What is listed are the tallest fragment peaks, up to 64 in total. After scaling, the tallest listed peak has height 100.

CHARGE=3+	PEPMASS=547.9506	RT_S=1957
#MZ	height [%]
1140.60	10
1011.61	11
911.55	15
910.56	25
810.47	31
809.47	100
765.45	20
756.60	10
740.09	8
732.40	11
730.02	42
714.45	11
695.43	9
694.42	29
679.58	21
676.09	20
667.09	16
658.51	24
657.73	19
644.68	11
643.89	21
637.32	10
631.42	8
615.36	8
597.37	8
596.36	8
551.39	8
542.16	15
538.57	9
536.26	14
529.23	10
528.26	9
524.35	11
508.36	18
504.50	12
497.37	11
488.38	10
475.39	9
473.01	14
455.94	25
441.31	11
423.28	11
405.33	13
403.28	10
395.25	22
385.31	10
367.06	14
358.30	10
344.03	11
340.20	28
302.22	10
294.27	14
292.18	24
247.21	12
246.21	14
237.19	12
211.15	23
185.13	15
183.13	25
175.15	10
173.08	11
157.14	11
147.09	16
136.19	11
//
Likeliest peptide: YKPLETTDGELTFK
ID confidence: confident, 99%
Modifications: none
Molecular formula: C75H116N16O25
Error: +0.1 ppm
Explained intensity: 43%
Bonds covered: 11 of 13
Source protein: Uncharacterized protein (Ccel_3392, B8I1P5)
Position in protein: 70-83
Taxon: Ruminiclostridium cellulolyticum
Precursor neutral mass: 1640.830 Da
Ions assigned: 809.47 (y7) | 810.47 (y7 13C) | 694.42 (y6) | 910.56 (y8) | 455.94 (y8^2) | 292.18 (b2) | 395.25 (y3) | 676.09 (y12^2) | 508.36 (y4) | 147.09 (y1) | 542.16 (parent-H2O^3) | 911.55 (y8 13C) | 294.27 (y2) | 405.33 (y7^2) | 714.45 (b6-H2O) | 1011.61 (y9) | 732.40 (b6) | 637.32 (y5) | 1140.60 (y10) | 695.43 (y6 13C) | 615.36 (b11-H2O^2) | 631.42 (b5)

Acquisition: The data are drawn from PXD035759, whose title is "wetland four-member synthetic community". Recorded for this sample: organism: Ruminiclostridium cellulolyticum + Desulfovibrio vulgaris + Methanospirillum hungatei + Methanosaeta concilii; strain: H10 + Hildenborough + JF-1 + GP6; material: cells (quad-culture cell pellet); medium: modified VM medium with 10 g/L cellulose. Cleaved with trypsin. MS/MS on LTQ Orbitrap Elite, fragmentation by HCD. Fragment m/z values are accurate only to about 0.5.